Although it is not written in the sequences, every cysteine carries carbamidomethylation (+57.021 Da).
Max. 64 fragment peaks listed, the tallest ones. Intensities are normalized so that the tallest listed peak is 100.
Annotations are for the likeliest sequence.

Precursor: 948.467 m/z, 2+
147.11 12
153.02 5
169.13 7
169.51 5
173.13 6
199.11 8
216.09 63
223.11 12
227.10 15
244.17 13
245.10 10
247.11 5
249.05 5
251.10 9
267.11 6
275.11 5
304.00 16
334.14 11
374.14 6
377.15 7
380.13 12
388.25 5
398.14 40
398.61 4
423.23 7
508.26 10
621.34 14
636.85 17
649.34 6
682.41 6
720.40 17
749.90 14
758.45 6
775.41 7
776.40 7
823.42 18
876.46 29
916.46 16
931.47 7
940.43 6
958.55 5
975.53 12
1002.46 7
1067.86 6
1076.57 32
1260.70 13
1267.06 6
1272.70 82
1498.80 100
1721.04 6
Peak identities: y1 = 147.11 | y4 = 388.25 | y7 = 775.41 | y8 = 876.46 | y9 = 975.53 | y10 = 1076.57 | y12 = 1272.70 | y12^2 = 636.85 | y14 = 1498.80 | y14^2 = 749.90 | y15^2 = 823.42 | b2 = 251.10 | b3 = 398.14 | b3-CH4SO = 334.14 | b3-H2O = 380.13 | b9-H2O = 1002.46 | a2 = 223.11 | p-CH4SO^2 = 916.46 | int. PE-CO = 199.11 | int. PE = 227.10 | int. M(ox)P = 245.10 | int. M(ox)PE = 374.14
Top candidate: SYM(ox)PEPVTVTWNSGALK (99%)
Mods: oxidation on M3; Elemental formula: C85H130N20O27S; Bonds covered: 9 of 16; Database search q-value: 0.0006; Termini: one end was not made by the enzyme; Order taken from the database: S1-Y2, P4-E5, P6-V7, W11-S13, G14-L16

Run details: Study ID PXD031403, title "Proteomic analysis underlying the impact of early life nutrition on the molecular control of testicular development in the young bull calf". Sample from Bos taurus. Recorded for this sample: material: testes parenchyma. Proteins were cut into peptides with trypsin. Mass spectrometer Q Exactive, fragmentation HCD.